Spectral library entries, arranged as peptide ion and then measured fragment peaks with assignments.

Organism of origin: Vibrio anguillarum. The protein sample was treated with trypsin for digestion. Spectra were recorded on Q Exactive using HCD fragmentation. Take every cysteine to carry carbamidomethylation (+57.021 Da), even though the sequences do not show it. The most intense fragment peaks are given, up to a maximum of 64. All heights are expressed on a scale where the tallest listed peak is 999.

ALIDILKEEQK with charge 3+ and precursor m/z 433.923
[
(1002.5428 | 55) = y8
(887.5178 | 29) = y7
(774.4353 | 99) = y6
(661.3468 | 394) = y5
(644.3182 | 78)
(627.2906 | 40)
(558.3196 | 157) = y9(2+)
(547.3026 | 147)
(533.2567 | 86) = y4
(530.2734 | 29)
(515.2461 | 31) = y4-18
(501.7773 | 169) = y8(2+)
(483.1869 | 26)
(444.2637 | 94) = y7(2+)
(419.2433 | 144)
(415.1249 | 29)
(404.2162 | 27) = y3
(387.7216 | 63) = y6(2+)
(386.2043 | 41) = y3-18
(356.1937 | 23)
(342.2025 | 145) = internal-LID
(331.1786 | 23) = y5(2+)
(321.1195 | 29)
(314.1500 | 22)
(313.6577 | 43)
(306.1594 | 295)
(304.0927 | 26)
(289.1330 | 27)
(278.1136 | 67)
(275.1714 | 61) = y2
(265.1489 | 23)
(261.0869 | 42)
(258.1448 | 101) = y2-17
(257.1610 | 50) = y2-18
(243.1089 | 66)
(242.1863 | 52)
(240.1343 | 36)
(233.0920 | 51)
(229.1183 | 233)
(227.1754 | 47)
(226.0826 | 27)
(207.0765 | 112)
(201.1235 | 311)
(199.1806 | 219)
(185.1286 | 206) = b2
(183.1131 | 50)
(179.0815 | 509)
(175.1190 | 269)
(162.0549 | 32)
(158.0925 | 35)
(157.1337 | 959) = a2
(147.1128 | 156) = y1
(147.0440 | 25)
(136.0758 | 999)
(130.0865 | 100) = y1-17
(129.1024 | 339) = y1-18
(120.0810 | 127)
(119.0494 | 47)
(104.0532 | 31)
(102.0554 | 24) = E immonium
(101.0713 | 50) = Q immonium
(98.9847 | 65)
(91.9847 | 24)
(91.0547 | 42)
]
Certainty: 0.99

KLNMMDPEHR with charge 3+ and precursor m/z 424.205
[
(733.3358 | 76) = b6
(662.3475 | 90)
(653.3008 | 92) = y5
(582.3967 | 78)
(538.2737 | 648) = y4
(524.2460 | 65)
(487.2699 | 130) = b4
(470.2440 | 85) = b4-17
(441.2202 | 239) = y3
(411.2711 | 57)
(400.2306 | 139)
(357.2502 | 247)
(356.2290 | 83) = b3
(339.2030 | 162) = b3-17
(338.2186 | 52) = b3-18
(333.1881 | 61)
(327.1539 | 75) = y5(2+)
(312.1778 | 754) = y2
(294.1668 | 60) = y2-18
(291.7022 | 62)
(269.6402 | 682) = y4(2+)
(269.1484 | 63)
(260.1964 | 101)
(251.6295 | 87)
(247.0748 | 53) = internal-MD
(246.0907 | 155) = internal-NM
(242.1861 | 57) = b2
(239.1137 | 163)
(229.0643 | 54)
(228.1346 | 161) = internal-LN
(227.1023 | 71) = internal-PE
(226.1550 | 155)
(218.0962 | 136) = internal-NM-28
(217.1370 | 70)
(215.1211 | 53)
(211.1440 | 55)
(201.1236 | 64)
(199.1077 | 139) = internal-PE-28
(197.1651 | 61)
(195.0882 | 97)
(193.0973 | 53)
(185.1285 | 64)
(183.1494 | 83)
(183.1128 | 64)
(175.1190 | 663) = y1
(173.1284 | 62)
(170.0925 | 122)
(167.0929 | 87)
(166.0611 | 89)
(158.0925 | 73) = y1-17
(157.1338 | 156)
(156.5928 | 57) = y2(2+)
(147.1129 | 353)
(136.0757 | 628)
(130.0864 | 275)
(129.1024 | 999)
(120.0810 | 181)
(114.0553 | 60)
(112.0873 | 66) = R-17 immonium
(110.0716 | 764) = H immonium
(104.0533 | 970) = M immonium
(102.0553 | 77) = E immonium
(101.1078 | 83) = a1
(88.0398 | 189) = D immonium
]
Certainty: 0.99

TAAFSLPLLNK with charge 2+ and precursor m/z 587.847
[
(1002.5994 | 31) = y9
(906.3946 | 38)
(784.4932 | 78) = y7
(770.4202 | 48)
(584.3773 | 258) = y5
(438.2718 | 43) = internal-PLLN
(393.2488 | 38)
(385.7129 | 33)
(382.1871 | 29)
(374.2400 | 96) = y3
(330.1811 | 29)
(324.2284 | 79) = internal-LPL
(306.1451 | 63) = internal-AFS
(306.1085 | 110)
(298.1762 | 28) = internal-SLP
(288.1342 | 51) = internal-AFS-18
(261.1559 | 161) = y2
(258.1450 | 36)
(246.1810 | 34)
(244.1293 | 347) = b3
(242.1497 | 27)
(235.1190 | 103)
(235.1077 | 56) = internal-FS
(228.1340 | 27) = internal-LN
(227.1753 | 43) = internal-LL
(226.1186 | 68) = b3-18
(219.1129 | 69) = internal-AF
(213.1599 | 49)
(211.1443 | 150) = internal-LP
(201.1236 | 57) = internal-SL
(199.1806 | 94) = internal-LL-28
(199.1080 | 60)
(191.1180 | 165) = internal-AF-28
(185.1650 | 132)
(185.1290 | 32)
(183.1495 | 79) = internal-LP-28
(183.1128 | 26) = internal-SL-18
(175.1191 | 62)
(173.1285 | 75) = internal-SL-28
(173.0922 | 918) = b2
(159.0915 | 40)
(157.1337 | 40)
(157.0973 | 165)
(156.0770 | 34)
(155.0817 | 34) = b2-18
(147.1129 | 124) = y1
(145.0973 | 792) = a2
(143.1181 | 37)
(136.0760 | 63)
(130.0866 | 76) = y1-17
(129.1024 | 470) = y1-18
(120.0811 | 791) = F immonium
(116.0710 | 92)
(115.0872 | 29)
(110.0717 | 163)
(104.0533 | 35)
(102.0554 | 52)
(101.0714 | 142)
(91.9852 | 33)
(88.0398 | 36)
(87.0559 | 40) = N immonium
(86.0970 | 999) = L/I immonium
(84.0814 | 173) = K-17 immonium
(84.0450 | 77)
]
Certainty: 0.99

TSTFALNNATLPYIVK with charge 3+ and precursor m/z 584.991
[
(833.5146 | 267) = y7
(732.4663 | 176) = y6
(621.3254 | 57) = b6
(619.3821 | 759) = y5
(603.3149 | 55) = b6-18
(522.3300 | 82) = y4
(508.2414 | 77) = b5
(490.2296 | 131) = b5-18
(475.2554 | 100) = internal-TLPY
(473.2771 | 222) = internal-PYIV
(472.2195 | 120)
(457.2447 | 64)
(445.2827 | 108)
(419.1942 | 52) = b4-18
(396.1878 | 54)
(389.1818 | 58)
(374.2078 | 744) = internal-LPY
(366.1414 | 57)
(359.2657 | 255) = y3
(346.2132 | 93)
(325.1506 | 98)
(320.1606 | 239) = internal-TFA
(318.1458 | 110)
(312.1917 | 54) = internal-TLP
(310.1943 | 109) = y5(2+)
(302.1503 | 128) = internal-TFA-18
(300.1313 | 89) = internal-NNA
(283.1046 | 63)
(277.1551 | 73)
(272.1245 | 205) = b3-18
(261.1235 | 999)
(254.1137 | 114)
(249.1599 | 72)
(249.1235 | 239)
(246.1814 | 301) = y2
(242.1137 | 52)
(233.1286 | 422)
(231.1131 | 79)
(229.0931 | 245)
(228.1342 | 101)
(221.1286 | 328)
(219.1130 | 153)
(215.1392 | 109)
(212.0669 | 181)
(203.1180 | 63)
(197.1288 | 54)
(191.1181 | 60)
(189.0871 | 325) = b2
(187.1442 | 241)
(186.0876 | 56)
(185.1287 | 108)
(184.0721 | 80)
(183.1496 | 57)
(173.0559 | 73)
(171.0766 | 221) = b2-18
(161.0921 | 574) = a2
(158.0925 | 79)
(157.1337 | 189)
(147.1129 | 443) = y1
(143.0816 | 249)
(136.0759 | 251) = Y immonium
(130.0865 | 253) = y1-17
(129.1025 | 318) = y1-18
(121.0844 | 64)
]
Certainty: 0.99

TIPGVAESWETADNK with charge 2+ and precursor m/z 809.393
[
(1403.6447 | 76) = y13
(1306.5925 | 87) = y12
(1249.5675 | 44) = y11
(1150.5023 | 253) = y10
(1143.4969 | 84)
(1079.4640 | 149) = y9
(1061.4537 | 36) = y9-18
(950.4218 | 240) = y8
(939.4211 | 30)
(863.3894 | 102) = y7
(856.3845 | 62)
(727.3400 | 31)
(702.3260 | 646) = y13(2+)
(693.8206 | 69) = y13-18(2+) 13C
(693.3199 | 67) = y13-18(2+)
(677.3104 | 122) = y6
(603.2407 | 32)
(548.2680 | 239) = y5
(541.2628 | 59) = internal-PGVAES
(523.2512 | 33)
(454.2299 | 202) = internal-PGVAE
(447.2201 | 126) = y4
(436.2199 | 33)
(426.2353 | 67)
(408.2246 | 66)
(403.1657 | 28)
(376.1828 | 127) = y3
(366.1151 | 38)
(365.1815 | 38)
(359.1555 | 36) = y3-17
(355.1611 | 33)
(341.1458 | 40)
(337.1866 | 44)
(329.1821 | 51)
(325.1871 | 292) = internal-PGVA
(323.1350 | 35)
(297.1923 | 143)
(288.1197 | 51) = internal-AES
(274.1187 | 47) = internal-SW
(261.1558 | 489) = y2
(254.1500 | 677) = internal-PGV
(251.1503 | 61)
(244.1292 | 99) = y2-17
(235.0749 | 56)
(226.1551 | 217)
(226.1187 | 118)
(223.1553 | 68)
(216.0979 | 89)
(215.1391 | 160) = b2
(209.0924 | 52)
(201.0872 | 56) = internal-AE
(187.1442 | 933) = a2
(173.0922 | 34) = internal-TA
(172.1081 | 44)
(171.1129 | 37) = internal-VA
(159.0916 | 48) = W immonium
(157.0973 | 30) = internal-GV
(155.0816 | 999) = internal-PG
(147.1129 | 110) = y1
(143.1180 | 57) = internal-VA-28
(142.1228 | 41)
(130.0864 | 66) = y1-17
(129.1024 | 333) = y1-18
(127.0869 | 103) = internal-PG-28
]
Certainty: 0.99

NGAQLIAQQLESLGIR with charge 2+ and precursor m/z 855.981
[
(1340.7928 | 233) = y12
(1329.6460 | 86)
(1227.7051 | 446) = y11
(1114.6222 | 999) = y10
(1043.5840 | 305) = y9
(1026.5580 | 112) = y9-17
(915.5255 | 187) = y8
(787.4655 | 173) = y7
(674.3850 | 167) = y6
(545.3413 | 368) = y5
(484.2517 | 374) = b5
(467.2255 | 326) = b5-17
(458.3086 | 100) = y4
(450.1993 | 162)
(439.2308 | 176)
(422.2038 | 300)
(396.1874 | 152)
(386.2042 | 77)
(371.1679 | 412) = b4
(370.2088 | 127) = internal-QQL
(355.2331 | 78) = internal-QLI
(354.1413 | 245) = b4-17
(353.1572 | 89) = b4-18
(345.2248 | 262) = y3
(339.1669 | 129)
(313.1870 | 91) = internal-AQL
(311.1715 | 215)
(310.2128 | 116)
(288.2027 | 86) = y2
(260.1354 | 122)
(258.1450 | 150) = internal-SLG
(257.1246 | 232) = internal-QQ
(243.1089 | 746) = b3
(242.1501 | 169) = internal-QL
(240.1346 | 92) = internal-SLG-18
(230.1136 | 252)
(229.1188 | 107)
(228.1344 | 94)
(227.1754 | 91) = internal-LI
(227.1033 | 93)
(226.0824 | 278) = b3-17
(215.1393 | 173)
(215.1136 | 125) = a3
(214.1551 | 136) = internal-QL-28
(213.0872 | 117)
(212.1028 | 82)
(201.1234 | 168) = internal-SL
(200.1031 | 182) = internal-AQ
(199.1809 | 80) = internal-LI-28
(198.0873 | 153)
(197.1286 | 228)
(187.1442 | 250)
(185.1286 | 102) = internal-IA
(184.0720 | 91)
(183.1494 | 110)
(175.1191 | 430) = y1
(172.0718 | 470) = b2
(157.1337 | 78) = internal-IA-28
(147.1129 | 164)
(136.0759 | 352)
(130.0864 | 114)
(129.1024 | 244)
(129.0661 | 135) = internal-GA
(120.0810 | 324)
]
Certainty: 0.99